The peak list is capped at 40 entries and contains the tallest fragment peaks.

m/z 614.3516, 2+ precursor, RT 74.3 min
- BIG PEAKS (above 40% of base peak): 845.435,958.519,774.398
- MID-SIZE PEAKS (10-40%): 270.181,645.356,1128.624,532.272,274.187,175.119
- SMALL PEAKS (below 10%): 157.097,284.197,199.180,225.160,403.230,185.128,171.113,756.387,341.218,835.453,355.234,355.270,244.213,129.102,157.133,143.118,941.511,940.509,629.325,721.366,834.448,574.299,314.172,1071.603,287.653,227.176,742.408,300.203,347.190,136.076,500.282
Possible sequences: {"VGILAEIEEVR": "very strong, 99%"}
Chemical formula: C54H94N14O18
Theoretical neutral mass: 1226.6871 Da
Error: +1.3 ppm
Bond coverage: 10 of 10
Observed mass: 1226.689 Da
Order not shown by the fragments: none
Fragment ions:
129.102	a2
143.118	int. GI-CO
157.097	b2
157.133	int. LA-CO
171.113	int. GI
175.119	y1
185.128	int. LA
199.180	int. IL-CO
227.176	int. IL
270.181	b3
274.187	y2
284.197	int. GIL
314.172	int. LAE
355.234	int. GILA
403.230	y3
532.272	y4
645.356	y5
756.387	y6-H2O
774.398	y6
845.435	y7
940.509	y8-H2O
941.511	y8-H2O iso1
958.519	y8
1071.603	y9
1128.624	y10

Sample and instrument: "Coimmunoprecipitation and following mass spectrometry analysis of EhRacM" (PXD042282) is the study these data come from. Taxon: Entamoeba histolytica HM-1:IMSS. Conditions of this sample: strain: HM-1:IMSS; material: trophozoites; genotype: empty vector (pEhEx-HA mock); treatment: DSP crosslinking; medium: BIS medium; extract: anti-HA co-immunoprecipitation eluate. The sample was digested using trypsin. MS used: Orbitrap Fusion Lumos.